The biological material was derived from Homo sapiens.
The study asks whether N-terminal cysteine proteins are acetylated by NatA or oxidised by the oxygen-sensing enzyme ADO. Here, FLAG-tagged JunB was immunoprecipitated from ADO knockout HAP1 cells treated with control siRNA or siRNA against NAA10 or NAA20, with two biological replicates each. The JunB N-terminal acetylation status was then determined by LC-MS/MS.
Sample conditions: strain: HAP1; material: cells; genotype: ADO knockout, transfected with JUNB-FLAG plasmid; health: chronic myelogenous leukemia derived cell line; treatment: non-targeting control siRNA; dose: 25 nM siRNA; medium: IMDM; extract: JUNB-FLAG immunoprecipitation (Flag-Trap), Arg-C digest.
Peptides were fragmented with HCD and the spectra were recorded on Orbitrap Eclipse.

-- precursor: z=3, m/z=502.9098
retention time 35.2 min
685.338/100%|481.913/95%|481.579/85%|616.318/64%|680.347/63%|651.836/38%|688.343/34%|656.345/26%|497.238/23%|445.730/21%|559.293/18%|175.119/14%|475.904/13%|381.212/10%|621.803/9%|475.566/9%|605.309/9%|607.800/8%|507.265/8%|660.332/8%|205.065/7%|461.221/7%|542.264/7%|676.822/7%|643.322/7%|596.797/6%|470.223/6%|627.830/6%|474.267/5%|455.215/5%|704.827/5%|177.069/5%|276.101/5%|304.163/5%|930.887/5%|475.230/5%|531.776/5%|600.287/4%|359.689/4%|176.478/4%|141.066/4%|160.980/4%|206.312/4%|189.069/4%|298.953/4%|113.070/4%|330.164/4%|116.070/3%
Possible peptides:
#1 M[+15.9949]GANNLERMGLER	firm
PTMs: oxidation on M1
Molecular formula: C59H103N21O21S2
Calculated mass: 1505.7079 Da
Precursor mass error: -0.2 ppm
Explained intensity: 61%
Bond coverage: 10 of 12
From protein: Heterogeneous nuclear ribonucleoprotein M (HNRNPM, P52272)
Taxon: Homo sapiens
Precursor neutral mass: 1505.708 Da
Identified fragments:
* 175.12 = y(1) +R
* 304.16 = y(2) +E
* 474.27 = y(4) +GL
* 605.31 = y(5) +M
* 381.21 = y(6)²⁺ +R
* 445.73 = y(7)²⁺ +E
* 559.29 = y(9)²⁺ +NL
* 616.32 = y(10)²⁺ +N
* 651.84 = y(11)²⁺ +A
* 680.35 = y(12)²⁺ +G
* 205.07 = b(2) +M[+15.9949]G
* 276.10 = b(3) +A
* 607.80 = y(10)-NH3²⁺
* 643.32 = y(11)-NH3²⁺
* 141.07 = b(2)-CH4SO
* 177.07 = a(2)
* 481.58 = parent-CH4SO³⁺
* 497.24 = parent-NH3³⁺
* 481.91 = parent-CH4SO³⁺ iso1